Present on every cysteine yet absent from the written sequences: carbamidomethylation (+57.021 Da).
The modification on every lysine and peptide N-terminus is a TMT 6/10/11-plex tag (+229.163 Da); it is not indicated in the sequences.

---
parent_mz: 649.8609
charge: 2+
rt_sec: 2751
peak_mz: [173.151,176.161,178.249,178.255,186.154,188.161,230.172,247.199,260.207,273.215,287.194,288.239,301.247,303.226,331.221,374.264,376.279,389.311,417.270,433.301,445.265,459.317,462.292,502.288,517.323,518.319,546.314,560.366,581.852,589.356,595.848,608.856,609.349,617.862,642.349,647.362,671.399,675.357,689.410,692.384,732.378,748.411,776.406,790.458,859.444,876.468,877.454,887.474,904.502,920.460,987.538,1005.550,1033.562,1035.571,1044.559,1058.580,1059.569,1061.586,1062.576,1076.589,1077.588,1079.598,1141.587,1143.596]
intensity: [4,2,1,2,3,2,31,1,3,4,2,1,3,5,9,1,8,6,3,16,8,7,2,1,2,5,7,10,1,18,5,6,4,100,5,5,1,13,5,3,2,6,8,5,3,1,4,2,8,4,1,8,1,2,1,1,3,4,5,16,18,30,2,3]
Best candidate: TNTETM(ox)K - 90%
Modified residues: oxidation on M6
Theoretical neutral mass: 1297.6953 Da
Error: +9.2 ppm
Matched intensity: 54%
Backbone bonds with an ion: 6 of 6
Taxon: Desulfitobacterium hafniense
Neutral mass: 1297.707 Da
Order not shown by the fragments: none
Peak identities:
tag ion	230.172
a1	303.226
b1	331.221
y1	376.279
a2	417.270
b2	445.265
y2-CH4SO	459.317
a3	518.319
b3	546.314
y3-CH4SO	560.366
precursor-CH4SO++	617.862
a4	647.362
b4	675.357
y4-CH4SO	689.410
a5	748.411
b5	776.406
y5-CH4SO	790.458
b6-CH4SO	859.444
y6-CH4SO	904.502

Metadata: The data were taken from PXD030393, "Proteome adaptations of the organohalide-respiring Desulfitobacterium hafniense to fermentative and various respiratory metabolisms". The sample was sourced from Desulfitobacterium hafniense DCB-2. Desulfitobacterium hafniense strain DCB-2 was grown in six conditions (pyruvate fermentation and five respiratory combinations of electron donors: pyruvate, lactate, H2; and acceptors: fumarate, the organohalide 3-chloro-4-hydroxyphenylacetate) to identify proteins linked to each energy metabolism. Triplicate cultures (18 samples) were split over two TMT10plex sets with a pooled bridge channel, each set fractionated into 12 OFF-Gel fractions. Recorded for this sample: strain: DCB-2; material: cells; extract: OFF-Gel peptide fraction; fraction: 07. Proteins were cut into peptides with trypsin. Precursors were fragmented using HCD; instrument: Orbitrap Fusion Lumos.